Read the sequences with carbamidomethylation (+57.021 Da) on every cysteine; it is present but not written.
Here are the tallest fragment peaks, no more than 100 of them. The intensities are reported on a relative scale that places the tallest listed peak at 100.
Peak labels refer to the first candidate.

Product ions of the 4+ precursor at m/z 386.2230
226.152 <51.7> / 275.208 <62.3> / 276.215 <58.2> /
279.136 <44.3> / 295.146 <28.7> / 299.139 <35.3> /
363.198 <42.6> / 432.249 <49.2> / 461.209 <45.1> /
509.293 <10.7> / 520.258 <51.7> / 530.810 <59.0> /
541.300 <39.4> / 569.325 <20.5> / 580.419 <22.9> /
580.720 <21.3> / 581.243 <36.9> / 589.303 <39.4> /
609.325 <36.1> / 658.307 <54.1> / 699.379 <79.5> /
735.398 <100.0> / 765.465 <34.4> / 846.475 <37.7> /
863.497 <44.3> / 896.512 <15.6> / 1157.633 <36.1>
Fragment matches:
| m/z | ion |
|---|---|
| 275.208 | y2 |
| 432.249 | y7++ |
| 735.398 | y6 |
| 846.475 | y7-NH3 |
| 863.497 | y7 |
| 1157.633 | y9 |
Best hit: VATLFFKPEAYKK
Estimated confidence: 90%
Molecular formula: C76H116N16O18
Precursor error: -1.6 ppm
Intensity explained: 28%
Bonds covered: 4 of 12
Protein match: Hypoxanthine phosphoribosyltransferase (BKM63_03460, A0A1J7CBZ7)
Organism: Flavobacterium johnsoniae
Measured neutral mass: 1540.863 Da
Residues whose order the peaks leave open: V1-L4, P8-Y11

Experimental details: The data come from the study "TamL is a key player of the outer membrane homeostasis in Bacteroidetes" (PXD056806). Source species: Flavobacterium johnsoniae. The sample: medium: CYE medium. Digestion was done with trypsin. MS used: timsTOF Pro.